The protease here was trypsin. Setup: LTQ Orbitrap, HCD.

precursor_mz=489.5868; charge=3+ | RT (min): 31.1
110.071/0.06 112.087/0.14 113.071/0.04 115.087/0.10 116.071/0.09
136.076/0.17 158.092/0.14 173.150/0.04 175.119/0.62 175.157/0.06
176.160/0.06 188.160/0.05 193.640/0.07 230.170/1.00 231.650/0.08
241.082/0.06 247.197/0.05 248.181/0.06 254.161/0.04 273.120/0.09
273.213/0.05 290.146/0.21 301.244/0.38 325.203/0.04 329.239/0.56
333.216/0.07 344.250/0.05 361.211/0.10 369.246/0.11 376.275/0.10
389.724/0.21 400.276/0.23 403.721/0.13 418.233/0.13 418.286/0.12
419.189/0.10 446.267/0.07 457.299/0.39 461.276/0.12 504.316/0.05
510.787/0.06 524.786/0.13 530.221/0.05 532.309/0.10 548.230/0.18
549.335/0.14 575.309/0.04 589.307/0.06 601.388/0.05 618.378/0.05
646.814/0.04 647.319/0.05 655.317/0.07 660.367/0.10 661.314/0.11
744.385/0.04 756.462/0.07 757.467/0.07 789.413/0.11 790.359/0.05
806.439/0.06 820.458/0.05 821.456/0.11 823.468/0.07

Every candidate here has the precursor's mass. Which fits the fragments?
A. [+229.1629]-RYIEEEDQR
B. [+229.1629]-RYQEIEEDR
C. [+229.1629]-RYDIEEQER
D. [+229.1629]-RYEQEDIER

Pick B, [+229.1629]-RYQEIEEDR. The number of matched b and y ions is 4 for A, 13 for B, 4 for C and 7 for D.

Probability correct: 0.99
Ion assignments:
mz,ion
175.119,y1
290.146,y2
419.189,y3
548.230,y4
661.314,y5
790.359,y6
193.640,b1++
549.335,b2
806.439,b4
403.721,b4++
524.786,b6++
589.307,b7++
646.814,b8++
158.092,y1-NH3
273.120,y2-NH3
530.221,y4-H2O
532.309,b2-NH3
660.367,b3-NH3
789.413,b4-NH3
112.087,Imm-R-NH3
136.076,Imm-Y
230.170,intact tag
647.319,b8++ iso1